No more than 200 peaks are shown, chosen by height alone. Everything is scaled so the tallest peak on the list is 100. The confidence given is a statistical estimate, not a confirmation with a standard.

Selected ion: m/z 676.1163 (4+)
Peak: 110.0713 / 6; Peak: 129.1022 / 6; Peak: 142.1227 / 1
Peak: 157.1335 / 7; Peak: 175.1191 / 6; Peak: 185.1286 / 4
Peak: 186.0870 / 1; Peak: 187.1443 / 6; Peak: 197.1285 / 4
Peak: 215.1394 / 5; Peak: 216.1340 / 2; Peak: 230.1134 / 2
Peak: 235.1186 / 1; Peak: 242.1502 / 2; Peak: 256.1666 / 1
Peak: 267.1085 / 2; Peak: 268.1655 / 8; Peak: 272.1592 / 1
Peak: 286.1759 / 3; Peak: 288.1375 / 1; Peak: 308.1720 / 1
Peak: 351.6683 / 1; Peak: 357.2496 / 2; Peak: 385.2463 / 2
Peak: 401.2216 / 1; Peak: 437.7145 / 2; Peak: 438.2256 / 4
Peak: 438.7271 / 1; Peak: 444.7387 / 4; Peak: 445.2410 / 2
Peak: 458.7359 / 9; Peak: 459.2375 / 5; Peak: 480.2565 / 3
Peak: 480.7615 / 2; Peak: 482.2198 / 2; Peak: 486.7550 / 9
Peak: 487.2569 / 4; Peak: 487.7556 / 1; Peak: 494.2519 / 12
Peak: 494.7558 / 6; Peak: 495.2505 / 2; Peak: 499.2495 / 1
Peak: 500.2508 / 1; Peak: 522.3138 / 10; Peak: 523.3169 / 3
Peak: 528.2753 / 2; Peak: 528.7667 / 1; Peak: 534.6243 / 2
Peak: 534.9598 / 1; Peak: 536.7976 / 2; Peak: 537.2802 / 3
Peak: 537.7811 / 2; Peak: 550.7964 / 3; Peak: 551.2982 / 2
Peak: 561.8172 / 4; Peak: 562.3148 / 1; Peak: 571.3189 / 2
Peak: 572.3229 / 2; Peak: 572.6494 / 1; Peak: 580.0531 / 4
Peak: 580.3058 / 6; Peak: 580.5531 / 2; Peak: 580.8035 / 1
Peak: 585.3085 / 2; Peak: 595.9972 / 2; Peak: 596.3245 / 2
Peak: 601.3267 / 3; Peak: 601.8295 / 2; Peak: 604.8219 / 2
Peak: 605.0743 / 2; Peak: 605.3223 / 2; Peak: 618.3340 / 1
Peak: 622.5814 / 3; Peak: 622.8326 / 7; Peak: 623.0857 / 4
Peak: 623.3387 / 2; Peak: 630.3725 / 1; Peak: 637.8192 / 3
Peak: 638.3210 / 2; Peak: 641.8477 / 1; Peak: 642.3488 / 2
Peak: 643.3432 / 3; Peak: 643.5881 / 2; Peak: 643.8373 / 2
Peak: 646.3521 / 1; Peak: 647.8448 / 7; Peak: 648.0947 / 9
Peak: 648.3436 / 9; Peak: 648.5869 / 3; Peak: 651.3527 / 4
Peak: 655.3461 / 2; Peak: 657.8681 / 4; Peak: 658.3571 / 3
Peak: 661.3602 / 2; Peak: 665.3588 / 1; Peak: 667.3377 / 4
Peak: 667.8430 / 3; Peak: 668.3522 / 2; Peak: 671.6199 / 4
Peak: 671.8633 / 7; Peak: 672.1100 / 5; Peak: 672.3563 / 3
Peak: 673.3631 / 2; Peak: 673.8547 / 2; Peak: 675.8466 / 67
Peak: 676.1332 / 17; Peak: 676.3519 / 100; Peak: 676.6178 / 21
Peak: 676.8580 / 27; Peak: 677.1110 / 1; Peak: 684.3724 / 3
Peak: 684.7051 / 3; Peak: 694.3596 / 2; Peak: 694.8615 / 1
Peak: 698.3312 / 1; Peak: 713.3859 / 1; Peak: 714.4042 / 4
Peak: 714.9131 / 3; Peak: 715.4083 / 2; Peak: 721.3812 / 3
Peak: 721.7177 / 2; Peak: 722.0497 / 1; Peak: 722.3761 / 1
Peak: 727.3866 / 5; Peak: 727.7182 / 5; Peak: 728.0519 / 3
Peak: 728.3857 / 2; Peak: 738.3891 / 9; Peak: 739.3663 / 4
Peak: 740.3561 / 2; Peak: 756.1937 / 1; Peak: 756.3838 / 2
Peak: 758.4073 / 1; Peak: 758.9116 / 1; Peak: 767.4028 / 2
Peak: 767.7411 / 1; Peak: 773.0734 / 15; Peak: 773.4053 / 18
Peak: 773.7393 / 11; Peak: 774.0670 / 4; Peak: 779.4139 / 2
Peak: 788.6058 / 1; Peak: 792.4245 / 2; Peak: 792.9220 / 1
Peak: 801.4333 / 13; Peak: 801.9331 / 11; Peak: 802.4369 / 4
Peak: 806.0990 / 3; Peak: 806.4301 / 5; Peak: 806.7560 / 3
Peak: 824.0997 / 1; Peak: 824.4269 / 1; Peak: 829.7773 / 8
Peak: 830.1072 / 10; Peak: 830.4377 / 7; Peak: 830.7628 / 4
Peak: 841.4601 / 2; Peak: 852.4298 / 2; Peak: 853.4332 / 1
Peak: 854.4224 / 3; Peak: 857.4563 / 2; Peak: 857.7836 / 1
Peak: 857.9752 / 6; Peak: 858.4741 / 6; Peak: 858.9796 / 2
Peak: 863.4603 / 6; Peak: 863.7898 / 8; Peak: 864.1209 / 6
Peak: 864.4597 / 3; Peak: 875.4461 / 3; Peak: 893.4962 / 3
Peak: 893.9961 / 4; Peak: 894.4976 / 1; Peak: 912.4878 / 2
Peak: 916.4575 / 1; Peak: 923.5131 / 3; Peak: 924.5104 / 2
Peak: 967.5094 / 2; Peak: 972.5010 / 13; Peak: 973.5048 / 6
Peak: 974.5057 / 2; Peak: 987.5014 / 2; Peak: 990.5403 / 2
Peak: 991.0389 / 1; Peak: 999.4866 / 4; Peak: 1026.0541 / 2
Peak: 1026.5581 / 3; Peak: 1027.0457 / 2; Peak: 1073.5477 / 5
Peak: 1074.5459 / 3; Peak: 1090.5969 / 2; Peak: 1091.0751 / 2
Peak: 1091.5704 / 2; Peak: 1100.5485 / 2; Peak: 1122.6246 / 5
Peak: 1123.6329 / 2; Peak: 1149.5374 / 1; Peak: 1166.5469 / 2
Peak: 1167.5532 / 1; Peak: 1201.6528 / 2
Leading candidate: ITAVHEAGHAIC(pam)LLKTPHSEPLHR - probable, 90%
PTMs: propionamide on C12 | Matched intensity: 53% | Cleavages seen: 21 of 23 | Source protein: ATP-dependent zinc metalloprotease FtsH (ftsH, B2UMY1) | Position in protein: 551-574 | Organism: Akkermansia muciniphila | Observed mass: 2700.436 Da | Stretches of unproven order: P21-H23
Assigned peaks: {"110.0713": "imm. H", "157.1335": "internal AI-CO", "175.1191": "y1+", "185.1286": "internal AI", "187.1443": "a2+", "197.1285": "b2-H2O+", "215.1394": "b2+", "235.1186": "internal PH", "267.1085": "internal HE", "268.1655": "b3-H2O+", "272.1592": "internal TAV", "286.1759": "b3+", "288.1375": "internal IC(pam)", "308.1720": "internal AVH", "357.2496": "a4+", "385.2463": "b4+", "401.2216": "y10+++", "438.2256": "y7++", "438.7271": "y7++ isotope", "458.7359": "b9++", "459.2375": "b9++ isotope", "486.7550": "y8++", "487.2569": "y8++ isotope", "487.7556": "y8++ 2nd isotope", "494.2519": "b10++", "494.7558": "b10++ isotope", "522.3138": "b5+", "523.3169": "b5+ isotope", "528.2753": "y9-H2O++", "528.7667": "y9-NH3++", "534.6243": "y13+++", "534.9598": "y13+++ isotope", "537.2802": "y9++", "537.7811": "y9++ isotope", "550.7964": "b11++", "551.2982": "b11++ isotope", "572.3229": "y14+++", "595.9972": "y15+++", "601.3267": "y10++", "601.8295": "y10++ isotope", "604.8219": "y21++++", "605.0743": "y21++++ isotope", "605.3223": "y21++++ 2nd isotope", "622.5814": "y22++++", "622.8326": "y22++++ isotope", "623.0857": "y22++++ 2nd isotope", "623.3387": "y22++++ 3rd isotope", "637.8192": "b12++", "638.3210": "b12++ isotope", "647.8448": "y23++++", "648.0947": "y23++++ isotope", "648.3436": "y23++++ 2nd isotope", "651.3527": "b6+", "655.3461": "b18+++", "657.8681": "y11++", "671.6199": "parent-H2O++++", "671.8633": "parent-NH3++++", "672.1100": "parent-NH3++++ isotope", "672.3563": "parent-NH3++++ 2nd isotope", "684.3724": "b19+++", "684.7051": "b19+++ isotope", "694.3596": "b13++", "694.8615": "b13++ isotope", "714.4042": "y12++", "727.3866": "b20+++", "727.7182": "b20+++ isotope", "728.0519": "b20+++ 2nd isotope", "728.3857": "b20+++ 3rd isotope", "738.3891": "y6+", "773.0734": "y20+++", "773.4053": "y20+++ isotope", "773.7393": "y20+++ 2nd isotope", "774.0670": "y20+++ 3rd isotope", "779.4139": "b8+", "792.4245": "y13-H2O++", "792.9220": "y13-H2O++ isotope", "801.4333": "y13++", "801.9331": "y13++ isotope", "802.4369": "y13++ 2nd isotope", "806.0990": "y21+++", "806.4301": "y21+++ isotope", "829.7773": "y22+++", "830.1072": "y22+++ isotope", "830.4377": "y22+++ 2nd isotope", "857.9752": "y14++", "858.4741": "y14++ isotope", "858.9796": "y14++ 2nd isotope", "863.4603": "y23+++", "863.7898": "y23+++ isotope", "864.1209": "y23+++ 2nd isotope", "864.4597": "y23+++ 3rd isotope", "875.4461": "y7+", "893.4962": "y15++", "893.9961": "y15++ isotope", "894.4976": "y15++ 2nd isotope", "916.4575": "b9+", "972.5010": "y8+", "973.5048": "y8+ isotope", "974.5057": "y8+ 2nd isotope", "987.5014": "b10+", "990.5403": "y17++", "991.0389": "y17++ isotope", "1026.0541": "b19++", "1026.5581": "b19++ isotope", "1073.5477": "y9+", "1074.5459": "y9+ isotope", "1201.6528": "y10+"}

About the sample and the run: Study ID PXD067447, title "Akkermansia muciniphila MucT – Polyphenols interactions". Organism: Akkermansia muciniphila ATCC BAA-835. Sample details: strain: MucT (ATCC BAA-835); material: cells; medium: basal medium; treatment: vehicle control; time: 12 h. The peptides come from proteins digested with trypsin. Acquisition details: instrument Orbitrap Exploris 480, fragmentation HCD.